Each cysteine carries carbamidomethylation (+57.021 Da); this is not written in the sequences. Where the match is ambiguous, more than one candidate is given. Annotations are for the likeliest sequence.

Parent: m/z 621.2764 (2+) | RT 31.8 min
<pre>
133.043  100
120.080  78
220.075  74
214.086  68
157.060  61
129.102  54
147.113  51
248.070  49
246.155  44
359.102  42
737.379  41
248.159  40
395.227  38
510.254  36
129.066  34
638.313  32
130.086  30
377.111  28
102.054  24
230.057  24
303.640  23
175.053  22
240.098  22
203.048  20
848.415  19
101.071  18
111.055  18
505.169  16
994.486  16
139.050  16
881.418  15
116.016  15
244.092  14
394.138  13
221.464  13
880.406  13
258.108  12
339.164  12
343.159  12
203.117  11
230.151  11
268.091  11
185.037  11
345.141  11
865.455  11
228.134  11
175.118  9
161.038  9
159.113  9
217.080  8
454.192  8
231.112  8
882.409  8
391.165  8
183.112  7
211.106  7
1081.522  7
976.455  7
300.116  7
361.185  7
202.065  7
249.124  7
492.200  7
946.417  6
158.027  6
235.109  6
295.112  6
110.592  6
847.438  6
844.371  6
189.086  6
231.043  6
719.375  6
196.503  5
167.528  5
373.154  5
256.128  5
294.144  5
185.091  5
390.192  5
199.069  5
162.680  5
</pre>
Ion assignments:
| m/z | ion |
|---|---|
| 147.113 | y1+ |
| 248.159 | y2+ |
| 395.227 | y3+ |
| 510.254 | y4+ |
| 638.313 | y5+ |
| 737.379 | y6+ |
| 994.486 | y8+ |
| 1081.522 | y9+ |
| 248.070 | b2+ |
| 377.111 | b3+ |
| 505.169 | b4+ |
| 129.102 | y1-H2O+ |
| 130.086 | y1-NH3+ |
| 230.151 | y2-H2O+ |
| 719.375 | y6-H2O+ |
| 847.438 | y7-H2O+ |
| 848.415 | y7-NH3+ |
| 230.057 | b2-H2O+ |
| 359.102 | b3-H2O+ |
| 133.043 | a1+ |
| 220.075 | a2+ |
| 189.086 | int SE-CO |
| 199.069 | int SE-H2O |
| 217.080 | int SE |
| 228.134 | int QV |
| 231.112 | int FT-H2O |
| 240.098 | int EQ-H2O |
| 244.092 | int QD |
| 249.124 | int FT |
| 258.108 | int EQ |
| 343.159 | int VQD |
| 345.141 | int SEQ |
| 101.071 | Q immonium |
| 102.054 | E immonium |
| 120.080 | F immonium |
Candidate sequences: {"CSEQVQDFTK": "99%"}
PTMs: only the fixed ones; Molecular formula: C51H80N14O20S; Precursor error: -0.9 ppm; Intensity explained: 61%; Backbone bonds with an ion: 9 of 9; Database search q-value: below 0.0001; Protein: COX assembly mitochondrial protein homolog (CMC1, Q7Z7K0); Residues: 31-40; Organism: Homo sapiens; Neutral mass: 1240.538 Da; Residues the ladder does not order: none

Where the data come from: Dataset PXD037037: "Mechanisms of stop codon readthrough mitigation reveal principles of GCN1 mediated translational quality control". The study covers Caenorhabditis elegans and Homo sapiens. Peptides were generated by digestion with trypsin. MS instrument: Q Exactive HF | fragmentation: HCD.